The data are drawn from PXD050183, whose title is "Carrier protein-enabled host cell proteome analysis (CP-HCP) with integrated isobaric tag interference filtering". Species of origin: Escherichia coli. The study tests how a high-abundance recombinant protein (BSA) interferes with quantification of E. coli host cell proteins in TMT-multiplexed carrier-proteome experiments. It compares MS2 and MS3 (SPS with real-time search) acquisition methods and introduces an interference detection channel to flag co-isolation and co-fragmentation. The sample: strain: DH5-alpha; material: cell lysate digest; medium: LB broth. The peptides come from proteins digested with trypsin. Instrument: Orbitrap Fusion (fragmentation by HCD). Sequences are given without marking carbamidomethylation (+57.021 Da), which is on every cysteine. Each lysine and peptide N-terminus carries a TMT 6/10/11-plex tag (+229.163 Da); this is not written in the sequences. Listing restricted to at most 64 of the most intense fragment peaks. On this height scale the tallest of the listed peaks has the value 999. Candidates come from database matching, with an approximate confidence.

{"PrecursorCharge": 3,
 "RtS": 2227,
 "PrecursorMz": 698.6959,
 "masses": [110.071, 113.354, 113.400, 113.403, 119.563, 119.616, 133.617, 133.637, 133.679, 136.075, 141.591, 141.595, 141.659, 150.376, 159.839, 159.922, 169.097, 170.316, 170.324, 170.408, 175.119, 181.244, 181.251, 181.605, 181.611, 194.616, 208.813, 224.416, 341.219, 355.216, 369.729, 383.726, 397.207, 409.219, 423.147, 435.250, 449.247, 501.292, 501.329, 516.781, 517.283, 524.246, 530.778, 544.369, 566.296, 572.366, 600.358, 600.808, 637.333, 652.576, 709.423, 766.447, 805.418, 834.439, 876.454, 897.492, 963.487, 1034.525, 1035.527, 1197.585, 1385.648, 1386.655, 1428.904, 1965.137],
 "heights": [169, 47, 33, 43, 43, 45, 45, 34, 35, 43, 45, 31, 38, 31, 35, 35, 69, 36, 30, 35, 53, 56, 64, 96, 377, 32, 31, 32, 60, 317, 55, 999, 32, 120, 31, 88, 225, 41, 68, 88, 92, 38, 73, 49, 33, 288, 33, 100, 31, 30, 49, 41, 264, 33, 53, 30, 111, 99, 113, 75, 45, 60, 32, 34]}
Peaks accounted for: 110.071 -> immonium H, 136.075 -> immonium Y, 169.097 -> int. AP, 175.119 -> y1, 355.216 -> b5++, 383.726 -> b6++, 397.207 -> int. PALD, 409.219 -> y3, 449.247 -> b7++, 501.329 -> b3, 524.246 -> y4, 530.778 -> b8++, 544.369 -> a4, 566.296 -> b9++, 572.366 -> b4, 600.808 -> b10-H2O++, 637.333 -> y5, 709.423 -> b5, 766.447 -> b6, 805.418 -> y7, 834.439 -> b15-H2O++, 876.454 -> y8, 897.492 -> b7, 963.487 -> y9, 1034.525 -> y10, 1035.527 -> y10 isotope, 1197.585 -> y11, 1385.648 -> y13, 1386.655 -> y13 isotope
Proposed sequence: IGTAHGMYASAPALDFSR (almost certain)
Mods: only the fixed ones; Elemental formula: C90[13C]4H145N24[15N]O27S; Calculated monoisotopic mass: 2093.0567 Da; Error: +4.4 ppm; Cleavages seen: 13 of 17; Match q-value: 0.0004; Taxon: Escherichia coli; Specificity: one end was not made by the enzyme; Stretches of unproven order: I1-T3, P12-A13, F16-S17